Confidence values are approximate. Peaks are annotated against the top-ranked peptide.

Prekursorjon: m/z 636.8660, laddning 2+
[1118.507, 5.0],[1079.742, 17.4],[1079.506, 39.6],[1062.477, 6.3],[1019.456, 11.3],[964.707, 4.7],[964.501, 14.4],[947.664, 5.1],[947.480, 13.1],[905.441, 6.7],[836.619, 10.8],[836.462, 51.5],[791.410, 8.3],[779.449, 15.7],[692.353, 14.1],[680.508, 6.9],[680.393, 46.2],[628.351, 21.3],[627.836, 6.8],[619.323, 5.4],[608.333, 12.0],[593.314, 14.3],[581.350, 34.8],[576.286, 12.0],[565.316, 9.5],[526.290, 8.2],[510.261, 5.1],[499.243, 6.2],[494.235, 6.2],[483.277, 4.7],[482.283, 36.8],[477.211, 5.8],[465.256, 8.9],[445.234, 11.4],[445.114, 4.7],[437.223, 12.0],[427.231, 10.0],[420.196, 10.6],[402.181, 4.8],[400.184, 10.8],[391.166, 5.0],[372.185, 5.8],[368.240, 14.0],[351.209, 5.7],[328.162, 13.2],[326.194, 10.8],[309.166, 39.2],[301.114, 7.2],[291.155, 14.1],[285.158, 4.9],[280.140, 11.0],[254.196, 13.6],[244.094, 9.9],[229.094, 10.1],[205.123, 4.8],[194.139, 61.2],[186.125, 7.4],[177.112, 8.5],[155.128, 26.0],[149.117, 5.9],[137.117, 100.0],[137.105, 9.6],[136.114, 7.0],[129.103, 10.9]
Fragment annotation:
ion	m/z
y1	155.128
y2	254.196
y3	368.240
y4	482.283
y5	581.350
b2	194.139
b3	309.166
b4	437.223
b6	593.314
y1-H2O	137.117
y3-NH3	351.209
y4-NH3	465.256
b2-NH3	177.112
b3-H2O	291.155
b4-NH3	420.196
b5-NH3	477.211
b6-NH3	576.286
a6	565.316
prec-NH3++	628.351
int NN	229.094
int DQ	244.094
int QGV	285.158
int DQG	301.114
int VNN	328.162
int DQGV	400.184
int VVNN	427.231
Best hit: GK(+8.01)DQGVVVNNVK(+8.01), 0.99
PTMs: a heavy SILAC label on K2 and a heavy SILAC label on K12 | Calculated mass: 1271.7168 Da | Mass error: +0.5 ppm | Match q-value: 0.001 | Neutral mass: 1271.717 Da | Stretches of unproven order: G1-K2, G5-V6

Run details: Taxon: Escherichia coli. The study combines massively parallel reporter assays, DNA affinity chromatography with SILAC mass spectrometry, and information-theoretic modelling to dissect bacterial promoters in Escherichia coli. Promoter DNA regions, such as those of dgoR and purT, are used as baits to identify the transcription factors that bind them, with scrambled DNA as a control. Protein digestion was performed with trypsin. Spectra were acquired by HCD fragmentation; the instrument was LTQ Orbitrap Elite.